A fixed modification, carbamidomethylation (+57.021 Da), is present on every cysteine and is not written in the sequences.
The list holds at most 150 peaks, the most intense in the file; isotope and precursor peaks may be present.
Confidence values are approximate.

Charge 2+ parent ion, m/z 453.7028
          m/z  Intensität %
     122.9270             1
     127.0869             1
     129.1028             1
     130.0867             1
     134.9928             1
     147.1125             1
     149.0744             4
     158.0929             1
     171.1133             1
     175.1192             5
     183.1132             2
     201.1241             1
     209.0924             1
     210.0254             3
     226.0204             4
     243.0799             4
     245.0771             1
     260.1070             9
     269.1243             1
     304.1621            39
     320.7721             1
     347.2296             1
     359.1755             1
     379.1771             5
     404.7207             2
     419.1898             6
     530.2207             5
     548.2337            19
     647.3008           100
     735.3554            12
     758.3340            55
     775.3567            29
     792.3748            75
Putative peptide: MQVEDER
Probability: 99%
Other candidates: none close
Cleavages seen: 6 of 6 | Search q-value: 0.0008 | Protein match: Myosin-10 (MYH10, P35580) | Location: 1856-1862 | Protein's organism: Homo sapiens | Measured neutral mass: 905.391 Da | Termini: one end was not made by the enzyme
Peak annotations:
- 175.1192: y1
- 304.1621: y2
- 419.1898: y3
- 548.2337: y4
- 647.3008: y5
- 775.3567: y6
- 260.1070: b2
- 359.1755: b3
- 158.0929: y1-NH3
- 530.2207: y4-H2O
- 758.3340: y6-NH3
- 379.1771: y6-H2O^2
- 243.0799: b2-NH3
- 245.0771: internal ED

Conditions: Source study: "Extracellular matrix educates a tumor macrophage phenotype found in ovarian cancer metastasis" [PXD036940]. The sample is from Homo sapiens. The digestion used trypsin. MS used: Q Exactive.